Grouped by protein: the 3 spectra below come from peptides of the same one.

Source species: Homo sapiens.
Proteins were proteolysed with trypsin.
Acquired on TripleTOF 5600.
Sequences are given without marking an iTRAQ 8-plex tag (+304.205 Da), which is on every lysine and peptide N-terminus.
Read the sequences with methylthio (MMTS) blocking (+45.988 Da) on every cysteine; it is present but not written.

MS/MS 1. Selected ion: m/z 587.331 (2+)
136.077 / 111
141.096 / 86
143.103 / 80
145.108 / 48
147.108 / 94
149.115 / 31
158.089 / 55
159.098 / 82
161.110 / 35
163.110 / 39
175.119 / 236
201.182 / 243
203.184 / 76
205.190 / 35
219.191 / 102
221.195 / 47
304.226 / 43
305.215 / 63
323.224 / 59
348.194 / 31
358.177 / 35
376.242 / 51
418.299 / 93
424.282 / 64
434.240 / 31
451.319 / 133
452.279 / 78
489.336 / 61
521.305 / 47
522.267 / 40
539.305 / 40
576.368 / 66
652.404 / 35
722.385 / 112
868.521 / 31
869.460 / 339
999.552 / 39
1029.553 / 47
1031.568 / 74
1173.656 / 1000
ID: FSLFAER
Assignment confidence: confident, 98%
What each peak is: [(1173.656, "prec"), (175.119, "y1"), (722.385, "y6"), (452.279, "b1"), (424.282, "a1"), (305.215, "intact tag"), (521.305, "b2-H2O"), (539.305, "b2"), (522.267, "y4"), (999.552, "b6"), (652.404, "b3"), (358.177, "y3-NH3")]

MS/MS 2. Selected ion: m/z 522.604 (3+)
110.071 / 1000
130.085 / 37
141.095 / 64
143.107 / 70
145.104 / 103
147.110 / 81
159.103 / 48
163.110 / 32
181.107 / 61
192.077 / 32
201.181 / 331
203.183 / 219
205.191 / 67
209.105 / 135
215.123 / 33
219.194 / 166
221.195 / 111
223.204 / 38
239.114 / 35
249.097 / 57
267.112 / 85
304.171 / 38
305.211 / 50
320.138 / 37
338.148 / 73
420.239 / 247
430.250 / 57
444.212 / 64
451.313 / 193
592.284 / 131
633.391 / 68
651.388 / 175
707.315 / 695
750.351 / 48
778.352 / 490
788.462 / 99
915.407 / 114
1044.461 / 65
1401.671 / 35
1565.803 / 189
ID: DGDDAHEAK
Assignment confidence: confident, 99%
What each peak is: [(110.071, "imm(H)"), (707.315, "b4"), (778.352, "b5"), (420.239, "b1"), (451.313, "y1"), (1565.803, "prec"), (651.388, "y3"), (209.105, "internal AH"), (592.284, "b3"), (915.407, "b6"), (788.462, "y4"), (338.148, "internal AHE"), (633.391, "y3-H2O"), (1044.461, "b7"), (181.107, "internal AH-CO"), (430.250, "y5++"), (305.211, "intact tag"), (750.351, "a5")]

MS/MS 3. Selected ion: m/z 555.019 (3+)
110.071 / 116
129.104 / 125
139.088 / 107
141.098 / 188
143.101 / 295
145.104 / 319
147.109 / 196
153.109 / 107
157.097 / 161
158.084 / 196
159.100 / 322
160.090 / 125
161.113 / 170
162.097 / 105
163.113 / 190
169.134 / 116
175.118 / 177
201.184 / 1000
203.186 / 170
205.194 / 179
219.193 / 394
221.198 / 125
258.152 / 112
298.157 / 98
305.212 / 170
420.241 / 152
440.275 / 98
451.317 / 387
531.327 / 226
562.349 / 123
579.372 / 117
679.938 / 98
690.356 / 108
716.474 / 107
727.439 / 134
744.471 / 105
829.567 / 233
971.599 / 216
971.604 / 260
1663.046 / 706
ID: SRPVINIQK
Assignment confidence: confident, 99%
What each peak is: [(1663.046, "prec"), (451.317, "y1"), (531.327, "b2-NH3"), (971.599, "b6"), (305.212, "intact tag"), (727.439, "b4-NH3"), (562.349, "y2-NH3"), (579.372, "y2"), (716.474, "a4"), (744.471, "b4")]

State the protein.
Integrin alpha-6 (ITGA6, P23229).

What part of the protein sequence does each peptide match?
SRPVINIQK (503-511), DGDDAHEAK (730-738), FSLFAER (954-960).

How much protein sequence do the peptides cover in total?
The covered part amounts to 25 of 1130 residues (2%).